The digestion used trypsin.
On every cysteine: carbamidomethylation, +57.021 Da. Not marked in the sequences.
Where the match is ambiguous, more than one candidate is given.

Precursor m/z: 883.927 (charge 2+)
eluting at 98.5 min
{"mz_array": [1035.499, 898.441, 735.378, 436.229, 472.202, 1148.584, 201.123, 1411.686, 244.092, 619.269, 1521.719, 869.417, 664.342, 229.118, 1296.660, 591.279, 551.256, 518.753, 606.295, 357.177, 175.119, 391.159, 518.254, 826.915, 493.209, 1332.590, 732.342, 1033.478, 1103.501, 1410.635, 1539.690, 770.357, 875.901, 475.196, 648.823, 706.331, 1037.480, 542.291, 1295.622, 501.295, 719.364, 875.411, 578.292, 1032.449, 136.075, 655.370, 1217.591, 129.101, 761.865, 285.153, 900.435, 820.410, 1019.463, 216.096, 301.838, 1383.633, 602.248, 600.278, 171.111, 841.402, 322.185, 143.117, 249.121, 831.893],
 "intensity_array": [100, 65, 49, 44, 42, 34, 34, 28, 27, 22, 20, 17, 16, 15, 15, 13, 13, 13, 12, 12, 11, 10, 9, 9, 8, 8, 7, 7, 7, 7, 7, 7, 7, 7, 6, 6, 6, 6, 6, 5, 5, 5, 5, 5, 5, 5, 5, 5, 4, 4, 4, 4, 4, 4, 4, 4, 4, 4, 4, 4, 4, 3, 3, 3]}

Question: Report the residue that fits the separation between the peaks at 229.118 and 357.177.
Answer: The gap comes to 128.059. The residue that fits is glutamine (Q), residue mass 128.059.

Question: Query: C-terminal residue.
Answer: R (arginine).

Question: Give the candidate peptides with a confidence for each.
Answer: DIQDFIHYAIDNFR
Match confidence: 99%

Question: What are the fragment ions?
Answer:
m/z 136.075: immonium Y
m/z 175.119: y1
m/z 201.123: a2
m/z 216.096: int(QD-CO)
m/z 229.118: b2
m/z 244.092: int(QD)
m/z 322.185: y2
m/z 357.177: b3
m/z 391.159: int(QDF)
m/z 436.229: y3
m/z 472.202: b4
m/z 518.254: y8²⁺
m/z 551.256: y4
m/z 591.279: a5
m/z 602.248: b5-NH3
m/z 619.269: b5
m/z 664.342: y5
m/z 735.378: y6
m/z 869.417: b7
m/z 875.411: precursor-NH3²⁺
m/z 898.441: y7
m/z 1035.499: y8
m/z 1148.584: y9
m/z 1521.719: y12-NH3

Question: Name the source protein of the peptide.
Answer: Ecp2 effector protein-like domain-containing protein (SMACR_07465, A0A8S8ZI56), residues 129 to 142.